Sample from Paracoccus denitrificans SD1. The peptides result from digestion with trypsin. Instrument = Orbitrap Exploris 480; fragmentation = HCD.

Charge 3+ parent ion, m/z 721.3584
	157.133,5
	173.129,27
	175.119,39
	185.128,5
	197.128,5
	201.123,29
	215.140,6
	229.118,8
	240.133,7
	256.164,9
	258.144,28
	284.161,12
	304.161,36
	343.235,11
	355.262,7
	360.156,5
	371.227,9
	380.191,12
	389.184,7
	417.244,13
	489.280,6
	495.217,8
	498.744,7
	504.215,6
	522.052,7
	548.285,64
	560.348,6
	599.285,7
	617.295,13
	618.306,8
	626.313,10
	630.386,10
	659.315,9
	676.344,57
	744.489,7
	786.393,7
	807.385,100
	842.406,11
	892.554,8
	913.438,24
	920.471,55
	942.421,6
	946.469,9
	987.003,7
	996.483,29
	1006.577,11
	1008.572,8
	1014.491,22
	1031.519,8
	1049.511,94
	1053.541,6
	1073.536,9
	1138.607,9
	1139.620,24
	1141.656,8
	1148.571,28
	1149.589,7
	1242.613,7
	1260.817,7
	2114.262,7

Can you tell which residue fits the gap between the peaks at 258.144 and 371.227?
The residue mass of leucine or isoleucine (L/I) is 113.084, which matches the gap of 113.083.

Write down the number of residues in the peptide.
Residues: 20.

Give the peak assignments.
y1 +R 175.119, y2 +E 304.161, y3 +L 417.244, y4 +M 548.285, y5 +Q 676.344, y6 +M 807.385, y7 +L 920.471, y8 +E 1049.511, y9 +V 1148.571, b2 +IS 201.123, b3 +G 258.144, b4 +L 371.227, b6 +MD 617.295, b9 +PAG 842.406, b10 +A 913.438, b11 +T 1014.491, b13 +VE 1242.613, y5-NH3 659.315, b3-H2O 240.133, b6-H2O 599.285, b11-H2O 996.483, a2 173.129, a4 343.235, internal VE 229.118, internal LMD 360.156, internal SGLM 389.184

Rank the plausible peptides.
ISGLMDPAGATVELMQMLER, firm